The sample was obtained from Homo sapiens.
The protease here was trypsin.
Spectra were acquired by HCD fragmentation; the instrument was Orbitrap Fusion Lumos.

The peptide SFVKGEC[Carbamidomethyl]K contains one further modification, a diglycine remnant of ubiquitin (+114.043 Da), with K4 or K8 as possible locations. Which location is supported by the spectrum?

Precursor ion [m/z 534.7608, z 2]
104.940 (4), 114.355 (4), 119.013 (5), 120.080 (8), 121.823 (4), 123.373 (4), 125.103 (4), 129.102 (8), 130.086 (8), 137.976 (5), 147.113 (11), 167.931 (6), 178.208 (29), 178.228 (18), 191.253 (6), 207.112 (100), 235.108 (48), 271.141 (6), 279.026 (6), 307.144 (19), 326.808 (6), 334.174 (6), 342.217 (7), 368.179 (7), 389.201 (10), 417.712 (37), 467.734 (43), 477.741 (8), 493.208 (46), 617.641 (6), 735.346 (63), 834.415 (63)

The answer is K4, corresponding to SFVK[GG]GEC[Carbamidomethyl]K. K4 accounts for y1 at 147.113, y2 at 307.144 and y4 at 493.208, which K8 cannot do.

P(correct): 99%
Explained peaks: [(120.080, "F immonium"), (129.102, "y1-H2O"), (130.086, "y1-NH3"), (147.113, "y1"), (207.112, "a2"), (235.108, "b2"), (307.144, "y2"), (334.174, "b3"), (368.179, "y5(2+)"), (417.712, "y6(2+)"), (493.208, "y4"), (735.346, "y5"), (834.415, "y6")]